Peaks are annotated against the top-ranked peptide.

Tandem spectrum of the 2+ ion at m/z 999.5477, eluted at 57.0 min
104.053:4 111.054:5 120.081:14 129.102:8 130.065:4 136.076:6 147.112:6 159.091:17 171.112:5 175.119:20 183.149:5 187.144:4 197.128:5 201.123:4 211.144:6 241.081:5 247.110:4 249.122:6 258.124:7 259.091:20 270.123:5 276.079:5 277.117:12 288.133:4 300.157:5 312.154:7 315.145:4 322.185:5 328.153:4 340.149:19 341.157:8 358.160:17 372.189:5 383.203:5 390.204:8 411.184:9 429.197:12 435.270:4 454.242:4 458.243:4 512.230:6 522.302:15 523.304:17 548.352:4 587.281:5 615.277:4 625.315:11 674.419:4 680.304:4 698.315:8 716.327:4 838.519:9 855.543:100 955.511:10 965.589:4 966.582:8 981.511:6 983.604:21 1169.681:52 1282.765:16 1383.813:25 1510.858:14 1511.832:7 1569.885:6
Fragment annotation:
175.12 → y1 +R
322.19 → y2 +F
435.27 → y3 +L
548.35 → y4 +L
855.54 → y7 +PPL
983.60 → y8 +Q
1169.68 → y9 +W
1282.77 → y10 +I
1383.81 → y11 +T
1569.89 → y12 +W
259.09 → b2 +EE
358.16 → b3 +V
429.20 → b4 +A
615.28 → b5 +W
716.33 → b6 +T
838.52 → y7-17
966.58 → y8-17
241.08 → b2-18
340.15 → b3-18
411.18 → b4-18
698.32 → b6-18
587.28 → a5
171.11 → int VA
183.15 → int PL-28
211.14 → int PL
258.12 → int AW
270.12 → int WT-18
288.13 → int WT
300.16 → int EVA
315.15 → int WQ
120.08 → imm(F)
159.09 → imm(W)
Candidate peptides:
1. EEVAWTIWQPPLLLFR 99%
Modified residues: none
Elemental formula: C98H144N22O23
Calculated mass: 1997.0775 Da

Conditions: The sample under study is from Prorocentrum donghaiense. Recorded for this sample: material: cells (field phytoplankton); setting: coastal sea, dinoflagellate bloom area; extract: tryptic peptides, high-pH reversed-phase fraction. Proteolysis: trypsin. The fragmentation method was HCD, and the measurements were made on Q Exactive HF.